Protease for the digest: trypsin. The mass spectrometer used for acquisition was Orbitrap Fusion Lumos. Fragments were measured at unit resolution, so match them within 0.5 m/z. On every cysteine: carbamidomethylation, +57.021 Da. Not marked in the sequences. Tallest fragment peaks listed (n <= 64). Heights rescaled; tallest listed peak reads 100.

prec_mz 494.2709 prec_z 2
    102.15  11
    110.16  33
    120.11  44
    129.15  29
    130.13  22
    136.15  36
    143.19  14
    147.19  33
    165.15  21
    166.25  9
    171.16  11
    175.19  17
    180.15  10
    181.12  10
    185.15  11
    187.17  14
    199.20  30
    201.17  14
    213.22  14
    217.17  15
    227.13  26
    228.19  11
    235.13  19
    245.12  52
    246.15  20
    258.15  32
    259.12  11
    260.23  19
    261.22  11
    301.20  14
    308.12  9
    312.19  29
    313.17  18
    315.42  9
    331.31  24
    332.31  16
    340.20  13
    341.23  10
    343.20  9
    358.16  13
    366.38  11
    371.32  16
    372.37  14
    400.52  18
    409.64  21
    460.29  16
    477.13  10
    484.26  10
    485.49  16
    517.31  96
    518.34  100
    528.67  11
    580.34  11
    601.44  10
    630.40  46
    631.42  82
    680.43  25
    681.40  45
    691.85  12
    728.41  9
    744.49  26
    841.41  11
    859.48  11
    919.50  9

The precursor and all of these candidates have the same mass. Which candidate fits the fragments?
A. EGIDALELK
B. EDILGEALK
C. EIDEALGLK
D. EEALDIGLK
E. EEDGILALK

Select B (EDILGEALK).

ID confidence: very high, 99%
Peak annotations:
mz,ion
147.19,y1
260.23,y2
331.31,y3
460.29,y4
517.31,y5
630.40,y6
245.12,b2
358.16,b3
728.41,b7
841.41,b8
129.15,y1-H2O
227.13,b2-H2O
340.20,b3-H2O
102.15,a1
217.17,a2
485.49,p-H2O 2+